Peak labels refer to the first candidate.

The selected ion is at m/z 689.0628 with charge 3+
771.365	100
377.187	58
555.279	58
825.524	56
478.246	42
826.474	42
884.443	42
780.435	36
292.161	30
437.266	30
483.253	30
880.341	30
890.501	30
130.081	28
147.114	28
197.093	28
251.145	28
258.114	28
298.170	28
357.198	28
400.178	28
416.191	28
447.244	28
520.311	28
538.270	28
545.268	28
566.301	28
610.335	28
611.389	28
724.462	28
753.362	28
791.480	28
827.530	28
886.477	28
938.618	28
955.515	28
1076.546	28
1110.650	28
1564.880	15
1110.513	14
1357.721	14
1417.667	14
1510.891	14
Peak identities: y(1)-NH3 (130.081), y(1) (147.114), a(2) (197.093), int(HL) (251.145), b(8)-H2O++ (377.187), b(10)++ (478.246), y(9)++ (520.311), b(5)-H2O (538.270), b(12)-H2O++ (555.279), y(5) (611.389), y(6) (724.462), b(8)-H2O (753.362), b(8) (771.365), y(7) (825.524), b(9) (884.443), y(8) (938.618), b(10) (955.515), y(10) (1110.650)
First choice: HSLAFASGLAATITITHLLK
Certainty: probable, 90%
Mods: none; Error: -3.2 ppm; Bond coverage: 9 of 19; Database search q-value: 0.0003; Residues the ladder does not order: H1-G8, T16-L19

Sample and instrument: Digestion of the proteins employed trypsin.